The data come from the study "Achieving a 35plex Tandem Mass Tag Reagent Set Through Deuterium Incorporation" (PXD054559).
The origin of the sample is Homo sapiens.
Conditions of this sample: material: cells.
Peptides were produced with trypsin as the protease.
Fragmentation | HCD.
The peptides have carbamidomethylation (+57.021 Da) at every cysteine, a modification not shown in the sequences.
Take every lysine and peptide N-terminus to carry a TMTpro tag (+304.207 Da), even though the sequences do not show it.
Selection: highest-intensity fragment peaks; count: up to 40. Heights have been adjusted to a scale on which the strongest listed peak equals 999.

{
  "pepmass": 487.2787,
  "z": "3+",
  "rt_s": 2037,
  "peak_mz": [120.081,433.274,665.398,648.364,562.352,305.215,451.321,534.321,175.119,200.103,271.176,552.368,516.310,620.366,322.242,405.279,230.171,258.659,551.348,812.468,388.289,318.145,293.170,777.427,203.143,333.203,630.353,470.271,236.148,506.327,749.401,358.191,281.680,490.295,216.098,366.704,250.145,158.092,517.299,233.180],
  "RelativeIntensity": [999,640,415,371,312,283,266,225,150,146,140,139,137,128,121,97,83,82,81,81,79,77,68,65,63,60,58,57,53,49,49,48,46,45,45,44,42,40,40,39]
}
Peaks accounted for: y1+ (451.321), y3+ (665.398), y3++ (333.203), y4+ (812.468), b1+ (433.274), b2+ (534.321), b3+ (648.364), b2-H2O+ (516.310), b2-NH3+ (517.299), b3-H2O+ (630.353), b4-H2O+ (777.427), a1+ (405.279), a2+ (506.327), a3+ (620.366), internal-TN (216.098), imm(F) (120.081), whole tag (305.215)
Top hit: QTNFMT[Dehydrated]K
How sure: 35%
Competing matches: none found